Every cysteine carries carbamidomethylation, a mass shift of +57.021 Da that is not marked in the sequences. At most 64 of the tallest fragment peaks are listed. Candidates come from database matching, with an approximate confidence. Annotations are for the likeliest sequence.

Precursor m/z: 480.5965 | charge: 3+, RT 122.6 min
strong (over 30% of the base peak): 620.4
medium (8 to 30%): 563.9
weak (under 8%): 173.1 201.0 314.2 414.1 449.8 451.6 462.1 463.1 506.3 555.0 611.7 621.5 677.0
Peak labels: {"y8^2+": 449.8, "y9^2+ +I": 506.3, "y10^2+ +D": 563.9, "y11^2+ +L": 620.4, "b2 +SL": 201.0, "a2": 173.1}
Proposed peptide: SLLDIASHDLKDI
Conf.: 99%
Other candidates: none
Theoretical neutral mass: 1438.7668 Da
Cleavages seen: 4 of 12
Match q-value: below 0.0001
Residues the ladder does not order: S1-L2, A6-I13

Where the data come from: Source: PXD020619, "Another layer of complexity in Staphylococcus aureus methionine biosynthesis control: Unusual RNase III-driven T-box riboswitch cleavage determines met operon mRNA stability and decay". Organism: Staphylococcus aureus subsp. aureus str. Newman. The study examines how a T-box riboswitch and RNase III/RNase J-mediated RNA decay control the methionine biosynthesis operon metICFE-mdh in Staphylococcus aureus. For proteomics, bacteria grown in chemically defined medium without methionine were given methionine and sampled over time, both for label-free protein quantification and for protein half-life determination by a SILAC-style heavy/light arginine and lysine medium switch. For digestion, trypsin was used. How were the ions fragmented? By CID. The fragment scans are low resolution (about ±0.5 m/z).